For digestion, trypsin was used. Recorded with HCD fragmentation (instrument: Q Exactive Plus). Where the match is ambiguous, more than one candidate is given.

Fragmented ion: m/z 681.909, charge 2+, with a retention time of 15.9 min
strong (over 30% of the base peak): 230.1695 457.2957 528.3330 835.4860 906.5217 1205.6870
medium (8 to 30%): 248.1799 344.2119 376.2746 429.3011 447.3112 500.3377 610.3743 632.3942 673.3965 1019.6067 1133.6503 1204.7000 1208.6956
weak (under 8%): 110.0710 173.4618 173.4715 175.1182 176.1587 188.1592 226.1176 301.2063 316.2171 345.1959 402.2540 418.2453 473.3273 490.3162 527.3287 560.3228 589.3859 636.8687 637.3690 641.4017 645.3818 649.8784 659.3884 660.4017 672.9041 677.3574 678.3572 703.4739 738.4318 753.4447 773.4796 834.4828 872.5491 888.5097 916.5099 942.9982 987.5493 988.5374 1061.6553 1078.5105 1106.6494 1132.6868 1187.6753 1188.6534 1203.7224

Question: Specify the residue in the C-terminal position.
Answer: Lysine (K)

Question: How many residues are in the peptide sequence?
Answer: Peptide length = 8 residues.

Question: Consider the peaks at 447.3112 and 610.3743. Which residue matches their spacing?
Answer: The difference is 163.0631, which corresponds to tyrosine (Y), residue mass 163.0633.

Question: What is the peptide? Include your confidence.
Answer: [+229.1629]-NLAPQYAK[+229.1629]
Confidence: 0.99

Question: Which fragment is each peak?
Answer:
internal PQ 226.1176
intact tag 230.1695
a1 316.2171
b1 344.2119
y1 376.2746
y5++ 418.2453
a2 429.3011
y2 447.3112
b2 457.2957
a3 500.3377
b3 528.3330
y3 610.3743
p-H2O++ 672.9041
p-NH3++ 673.3965
y4 738.4318
b5 753.4447
y5 835.4860
a6 888.5097
y6 906.5217
b6 916.5099
b7 987.5493
y7 1019.6067

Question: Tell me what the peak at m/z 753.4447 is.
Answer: m/z 753.4447 is identified as b5, representing the first 5 residues (NLAPQ), charge 1+.

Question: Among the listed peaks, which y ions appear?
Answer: y1, y2, y3, y4, y5, y6 and y7.